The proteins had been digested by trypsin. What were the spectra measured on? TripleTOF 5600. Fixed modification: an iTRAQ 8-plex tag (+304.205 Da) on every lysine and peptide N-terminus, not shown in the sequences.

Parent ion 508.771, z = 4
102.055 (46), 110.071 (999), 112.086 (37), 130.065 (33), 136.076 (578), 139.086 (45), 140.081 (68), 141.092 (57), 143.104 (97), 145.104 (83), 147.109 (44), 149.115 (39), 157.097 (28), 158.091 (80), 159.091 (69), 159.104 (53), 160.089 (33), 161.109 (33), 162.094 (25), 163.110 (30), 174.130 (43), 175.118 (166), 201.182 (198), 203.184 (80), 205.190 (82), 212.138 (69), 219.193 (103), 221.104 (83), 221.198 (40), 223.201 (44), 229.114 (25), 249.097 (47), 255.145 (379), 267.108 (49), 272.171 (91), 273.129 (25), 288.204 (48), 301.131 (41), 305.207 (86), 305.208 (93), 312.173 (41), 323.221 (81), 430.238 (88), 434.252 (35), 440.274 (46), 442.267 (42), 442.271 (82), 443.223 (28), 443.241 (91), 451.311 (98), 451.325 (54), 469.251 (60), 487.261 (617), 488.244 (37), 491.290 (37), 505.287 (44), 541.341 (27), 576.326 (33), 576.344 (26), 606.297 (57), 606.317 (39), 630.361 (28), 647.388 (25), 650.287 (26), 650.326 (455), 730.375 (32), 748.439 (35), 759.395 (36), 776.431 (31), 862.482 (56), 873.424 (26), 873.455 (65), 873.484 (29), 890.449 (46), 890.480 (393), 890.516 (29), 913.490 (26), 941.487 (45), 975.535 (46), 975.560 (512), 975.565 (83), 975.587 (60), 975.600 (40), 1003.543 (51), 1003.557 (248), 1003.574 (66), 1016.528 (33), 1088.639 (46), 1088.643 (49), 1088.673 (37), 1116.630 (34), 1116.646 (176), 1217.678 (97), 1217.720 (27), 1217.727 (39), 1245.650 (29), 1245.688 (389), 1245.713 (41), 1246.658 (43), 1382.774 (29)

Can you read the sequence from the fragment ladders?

The precursor sits at m/z 508.771 with charge 4+, so the neutral mass is 2031.055 Da.

From the C-terminus, the y series, with water plus one proton (19.018) as its origin:
y1 175.118: +156.100 = R
y2 272.171: +97.053 = P
y4 430.238: +158.067 = a gap that could be A + S, or G + T
y5 487.261: +57.023 = G
y6 650.326: +163.065 = Y
Last y ion to MH+: 1381.74 = a gap of unknown composition

b series, read from the N-terminus, beginning at a proton (1.007):
b1 491.290: +490.283 = W with the terminal +304.21
b2 647.388: +156.098 = R
b3 776.431: +129.043 = E
b4 890.480: +114.049 = N
b5 1003.557: +113.077 = L/I
b6 1116.646: +113.089 = L/I
b7 1245.688: +129.042 = E

The complement of y 650.326 lies 137.06 from b 1245.688: H

These steps get as far as WRENLLEHYG(158.067 Da)PR, leaving the gaps open. Any L could be I.

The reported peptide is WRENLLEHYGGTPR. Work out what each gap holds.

GT accounts for the 158.067 gap (calc. 158.069).
Calculated mass 2031.059 Da; observed 2031.055 Da.

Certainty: 99%
Assigned peaks: {"102.055": "imm(E)", "110.071": "imm(H)", "112.086": "imm(R-NH3)", "136.076": "imm(Y)", "158.091": "y1-NH3", "159.091": "imm(W)", "175.118": "y1", "249.097": "int(EH-H2O)", "255.145": "y2-NH3", "267.108": "int(EH)", "272.171": "y2", "301.131": "int(HY)", "430.238": "y4", "469.251": "y5-H2O", "487.261": "y5", "491.290": "b1", "630.361": "b2-NH3", "647.388": "b2", "650.326": "y6", "748.439": "a3", "759.395": "b3-NH3", "776.431": "b3", "862.482": "a4", "873.455": "b4-NH3", "890.480": "b4", "975.565": "a5", "1003.557": "b5", "1016.528": "precursor++", "1088.643": "a6", "1116.646": "b6", "1245.688": "b7"}